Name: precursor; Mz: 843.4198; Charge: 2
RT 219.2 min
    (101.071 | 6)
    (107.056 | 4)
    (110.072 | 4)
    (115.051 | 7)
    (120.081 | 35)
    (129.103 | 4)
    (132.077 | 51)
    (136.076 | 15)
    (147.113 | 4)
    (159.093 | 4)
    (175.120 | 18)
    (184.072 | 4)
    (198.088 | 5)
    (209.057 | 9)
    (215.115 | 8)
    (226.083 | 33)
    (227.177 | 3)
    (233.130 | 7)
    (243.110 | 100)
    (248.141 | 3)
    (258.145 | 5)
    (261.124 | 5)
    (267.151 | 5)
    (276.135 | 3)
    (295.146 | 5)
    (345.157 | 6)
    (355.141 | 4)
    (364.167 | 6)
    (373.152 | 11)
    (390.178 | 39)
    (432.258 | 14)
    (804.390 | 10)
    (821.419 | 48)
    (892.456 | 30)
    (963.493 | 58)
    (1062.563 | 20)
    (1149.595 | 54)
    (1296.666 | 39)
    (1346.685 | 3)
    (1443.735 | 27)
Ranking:
- NQFFSVAAPYESGLR: 0.99
Mods: none
Molecular formula: C77H112N20O23
Error: +2.4 ppm
Matched intensity: 83%
Bonds covered: 9 of 14
Marked peaks:
101.07 → Imm-Q
120.08 → Imm-F
136.08 → Imm-Y
175.12 → y1
215.12 → a2
226.08 → b2-NH3
233.13 → int. PY-CO
243.11 → b2
248.14 → int. QF-CO
258.15 → int. SVA
261.12 → int. PY
267.15 → int. FF-CO
276.14 → int. QF
295.15 → int. FF
373.15 → b3-NH3
390.18 → b3
432.26 → y4
804.39 → y7-NH3
821.42 → y7
892.46 → y8
963.49 → y9
1062.56 → y10
1149.60 → y11
1296.67 → y12
1443.74 → y13

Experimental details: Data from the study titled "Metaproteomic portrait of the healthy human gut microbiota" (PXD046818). Fecal samples from existing datasets; LC-MS/MS data-dependent label-free acquisition on Orbitrap instruments, no subcellular or offline peptide fractionation; preparation per original studies. Conditions of this sample: organism: human gut metagenome; material: feces; clinical group: healthy. Proteins were cut into peptides with trypsin. The instrument was orbitrap, and the fragmentation method was HCD.